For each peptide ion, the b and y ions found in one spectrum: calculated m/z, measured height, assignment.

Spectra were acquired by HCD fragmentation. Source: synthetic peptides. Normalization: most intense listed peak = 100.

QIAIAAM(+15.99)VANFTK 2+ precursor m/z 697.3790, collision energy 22
147.113 7 y1
242.150 37 b2
248.160 11 y2
313.187 29 b3
395.229 9 y3
426.271 22 b4
484.747 5 y9^2
497.308 12 b5
509.272 21 y4
541.289 13 y10^2
568.345 3 b6
576.808 10 y11^2
580.309 16 y5
633.350 2 y12^2
679.377 18 y6
715.381 3 b7
814.449 5 b8
826.413 20 y7
885.486 6 b9
897.450 53 y8
968.487 100 y9
999.529 3 b10
1081.571 26 y10
1146.598 3 b11
1152.608 57 y11
1247.645 3 b12
1265.692 2 y12

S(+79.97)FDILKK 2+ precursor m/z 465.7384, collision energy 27
147.113 47 y1
275.208 28 y2
308.705 5 y5^2
315.074 7 b2
382.239 24 y6^2
388.292 33 y3
430.101 11 b3
501.376 62 y4
543.185 4 b4
616.403 100 y5
763.471 18 y6

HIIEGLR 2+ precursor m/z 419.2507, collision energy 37
175.119 50 y1
251.150 37 b2
288.203 3 y2
345.224 54 y3
364.234 3 b3
474.267 19 y4
550.298 2 b5
587.351 100 y5
700.435 52 y6

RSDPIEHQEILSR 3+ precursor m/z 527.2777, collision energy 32
175.119 13 y1
244.140 2 b2
262.151 11 y2
359.167 100 b3
375.235 15 y3
418.206 33 b7^2
441.743 41 y7^2
456.220 20 b4
482.236 26 b8^2
488.319 28 y4
506.265 9 y8^2
546.757 30 b9^2
562.807 2 y9^2
569.304 24 b5
603.299 13 b10^2
611.333 48 y10^2
617.362 59 y5
659.841 2 b11^2
698.347 67 b6
745.420 59 y6
835.406 13 b7
882.479 15 y7
1011.522 9 y8

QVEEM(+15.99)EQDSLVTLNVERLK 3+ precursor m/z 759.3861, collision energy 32
147.113 12 y1
228.134 26 b2
260.197 7 y2
357.177 7 b3
379.730 8 y6^2
416.298 15 y3
436.272 11 y7^2
486.795 25 y8^2
536.330 16 y9^2
545.341 26 y4
592.872 5 y10^2
633.255 2 b5
636.388 13 y11^2
644.409 22 y5
693.901 31 y12^2
757.930 26 y13^2
758.452 100 y6
822.452 40 y14^2
871.536 45 y7
895.969 23 y15^2
960.491 17 y16^2
972.584 100 y8
1025.012 30 y17^2
1071.652 43 y9
1092.415 3 b9
1184.736 9 y10
1271.768 9 y11
1386.795 6 y12

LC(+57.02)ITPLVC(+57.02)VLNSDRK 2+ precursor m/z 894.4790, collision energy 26
274.122 58 b2
303.214 11 y2
387.206 25 b3
418.241 2 y3
488.254 28 b4
505.273 4 y4
585.307 3 b5
619.316 7 y5
650.856 38 y11^2
698.391 3 b6
701.380 31 y12^2
732.400 11 y6
757.922 20 y13^2
797.459 8 b7
831.468 8 y7
837.937 14 y14^2
991.499 29 y8
1056.558 6 b9
1090.567 14 y9
1283.685 3 b11
1300.704 100 y11
1401.752 18 y12
1514.836 7 y13

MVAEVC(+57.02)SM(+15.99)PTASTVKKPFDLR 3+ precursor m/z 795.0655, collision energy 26
175.119 5 y1
231.116 59 b2
288.203 78 y2
302.153 32 b3
431.196 38 b4
530.264 11 b5
550.298 2 y4
647.351 30 y5
690.295 3 b6
730.417 50 y13^2
775.446 11 y6
803.935 11 y14^2
847.451 39 y15^2
903.541 8 y7
924.362 2 b8
927.466 100 y16^2
977.000 47 y17^2
1002.609 4 y8
1041.522 23 y18^2
1048.497 7 b19^2
1077.040 64 y19^2
1103.657 2 y9
1126.574 4 y20^2
1190.689 7 y10
1261.726 2 y11
1459.827 10 y13

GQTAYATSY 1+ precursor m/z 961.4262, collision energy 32
182.081 23 y1
186.087 83 b2
287.135 100 b3
358.172 60 b4
370.161 28 y3
441.198 13 y4
521.235 20 b5
592.273 10 b6
604.261 10 y5
675.298 8 y6
693.320 3 b7